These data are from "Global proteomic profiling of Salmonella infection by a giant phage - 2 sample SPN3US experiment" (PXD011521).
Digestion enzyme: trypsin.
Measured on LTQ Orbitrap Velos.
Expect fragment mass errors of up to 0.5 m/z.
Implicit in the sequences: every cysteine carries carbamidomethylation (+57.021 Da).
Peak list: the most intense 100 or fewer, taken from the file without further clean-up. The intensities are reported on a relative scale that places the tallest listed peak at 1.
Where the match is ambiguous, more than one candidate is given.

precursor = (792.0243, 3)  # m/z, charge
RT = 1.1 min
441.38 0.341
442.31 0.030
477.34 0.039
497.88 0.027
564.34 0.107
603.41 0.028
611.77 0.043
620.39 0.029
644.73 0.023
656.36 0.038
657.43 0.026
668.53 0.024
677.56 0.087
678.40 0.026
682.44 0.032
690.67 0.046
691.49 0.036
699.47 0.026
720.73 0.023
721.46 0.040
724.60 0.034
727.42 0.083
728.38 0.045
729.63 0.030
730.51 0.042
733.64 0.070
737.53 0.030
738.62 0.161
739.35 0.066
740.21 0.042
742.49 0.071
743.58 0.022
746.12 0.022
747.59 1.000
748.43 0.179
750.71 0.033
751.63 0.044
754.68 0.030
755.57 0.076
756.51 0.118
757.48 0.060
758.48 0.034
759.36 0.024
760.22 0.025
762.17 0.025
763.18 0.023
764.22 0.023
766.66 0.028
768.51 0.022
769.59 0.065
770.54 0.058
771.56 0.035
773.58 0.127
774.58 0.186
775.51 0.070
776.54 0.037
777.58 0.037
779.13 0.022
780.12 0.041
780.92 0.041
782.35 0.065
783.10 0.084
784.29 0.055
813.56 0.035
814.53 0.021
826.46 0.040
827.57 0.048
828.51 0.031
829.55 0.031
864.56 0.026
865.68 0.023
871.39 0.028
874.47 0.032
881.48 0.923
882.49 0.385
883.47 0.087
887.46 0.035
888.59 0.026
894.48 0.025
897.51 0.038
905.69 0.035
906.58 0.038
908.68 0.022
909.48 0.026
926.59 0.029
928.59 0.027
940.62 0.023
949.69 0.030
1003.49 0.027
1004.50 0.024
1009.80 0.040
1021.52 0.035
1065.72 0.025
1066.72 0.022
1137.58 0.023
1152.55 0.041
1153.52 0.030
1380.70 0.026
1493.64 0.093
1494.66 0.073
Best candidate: DQLSNSQTFMGGNIPGYSSTNR
Match confidence: 99%
Other candidates: n/a
Molecular formula: C98H152N30O37S; Theoretical neutral mass: 2373.0655 Da; Bond coverage: 9 of 21
Interpreted peaks:
- 441.38: y_8^2
- 477.34: y_4
- 564.34: y_5
- 677.56: y_13^2
- 727.42: y_6
- 728.38: y_6 M+1
- 738.62: b_14-H2O^2
- 747.59: b_14^2
- 756.51: b_7-NH3
- 757.48: b_7-NH3 M+1
- 773.58: b_7
- 874.47: b_8
- 881.48: y_8
- 882.49: y_8 M+1
- 1003.49: b_9-H2O
- 1021.52: b_9
- 1152.55: b_10
- 1153.52: b_10 M+1
- 1380.70: b_13
- 1493.64: b_14
- 1494.66: b_14 M+1